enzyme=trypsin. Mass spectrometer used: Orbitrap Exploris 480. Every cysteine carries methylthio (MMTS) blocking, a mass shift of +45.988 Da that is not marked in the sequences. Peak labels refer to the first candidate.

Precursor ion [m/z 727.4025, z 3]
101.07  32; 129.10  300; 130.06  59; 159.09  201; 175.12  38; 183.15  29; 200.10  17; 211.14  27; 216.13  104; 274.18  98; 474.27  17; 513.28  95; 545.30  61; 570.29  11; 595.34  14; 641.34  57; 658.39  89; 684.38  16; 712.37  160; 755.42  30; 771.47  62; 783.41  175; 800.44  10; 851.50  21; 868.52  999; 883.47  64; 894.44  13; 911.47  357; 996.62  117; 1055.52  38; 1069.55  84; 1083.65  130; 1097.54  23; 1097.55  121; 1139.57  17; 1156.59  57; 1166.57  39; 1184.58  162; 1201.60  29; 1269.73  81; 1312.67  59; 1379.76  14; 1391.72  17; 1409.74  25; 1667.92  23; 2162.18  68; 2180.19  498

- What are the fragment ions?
  868.52 y8, 2180.19 parent, 911.47 b9, 159.09 immonium W, 783.41 b8, 1184.58 b11, 712.37 b7, 1083.65 y10, 1097.55 b10, 996.62 y9, 216.13 int. SK, 513.28 b4, 658.39 y6, 1069.55 a10, 1269.73 y11, 883.47 a9, 771.47 y7, 545.30 y5, 1312.67 b12, 1156.59 a11, 641.34 b6, 1166.57 b11-H2O, 175.12 y1, 101.07 immonium Q, 755.42 a8, 183.15 int. PL-CO, 211.14 int. PL, 1667.92 y16, 851.50 y8-NH3, 1391.72 b13-H2O, 200.10 int. AQ, 474.27 y4, 684.38 a7, 894.44 b9-NH3

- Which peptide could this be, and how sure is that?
  1. RLQDGAAAQWSKPLLAAEVR (prob. 99%)

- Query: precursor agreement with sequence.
  Taking 727.4027 as the calculated m/z, the error equals -0.2 ppm.